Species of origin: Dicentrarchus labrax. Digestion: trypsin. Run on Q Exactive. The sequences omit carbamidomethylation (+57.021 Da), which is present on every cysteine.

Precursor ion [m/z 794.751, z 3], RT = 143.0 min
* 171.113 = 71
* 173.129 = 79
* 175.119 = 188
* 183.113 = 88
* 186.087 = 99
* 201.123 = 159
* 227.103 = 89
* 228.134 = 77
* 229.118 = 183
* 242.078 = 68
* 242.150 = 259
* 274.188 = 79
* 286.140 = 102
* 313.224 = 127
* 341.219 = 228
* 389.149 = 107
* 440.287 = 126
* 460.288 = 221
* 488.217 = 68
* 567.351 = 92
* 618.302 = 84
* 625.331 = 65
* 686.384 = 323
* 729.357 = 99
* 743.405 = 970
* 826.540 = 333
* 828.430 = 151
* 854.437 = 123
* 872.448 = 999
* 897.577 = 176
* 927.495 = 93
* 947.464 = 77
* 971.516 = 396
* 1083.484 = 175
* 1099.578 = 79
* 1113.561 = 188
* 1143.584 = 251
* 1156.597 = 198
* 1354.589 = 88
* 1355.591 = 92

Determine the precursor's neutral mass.
First m/z − 1.00728, then × 3: 2381.231 Da.

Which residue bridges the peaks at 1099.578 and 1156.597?
The two peaks differ by 57.019; this matches glycine (G), residue mass 57.021.

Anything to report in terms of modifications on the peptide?
No, none to report.

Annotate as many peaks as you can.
[(171.113, "int(GL)"), (175.119, "y1"), (186.087, "int(GQ)"), (201.123, "int(VE-CO)"), (227.103, "int(PE)"), (228.134, "int(QV)"), (229.118, "int(VE)"), (242.150, "b3"), (274.188, "y2"), (286.140, "int(VAD)"), (313.224, "a4"), (341.219, "b4"), (389.149, "int(VEC)"), (440.287, "b5"), (460.288, "y4"), (488.217, "int(VVEC)"), (686.384, "y6"), (729.357, "b7"), (743.405, "y7"), (828.430, "b8"), (854.437, "y8-H2O"), (872.448, "y8"), (927.495, "b9"), (971.516, "y9"), (1099.578, "y10"), (1113.561, "b11"), (1156.597, "y11")]

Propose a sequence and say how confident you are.
#1 AGLVVECVVADLGQVEGPESVVR 0.99

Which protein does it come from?
Sepiapterin reductase (A0A8C4FCE9), residues 104 to 126.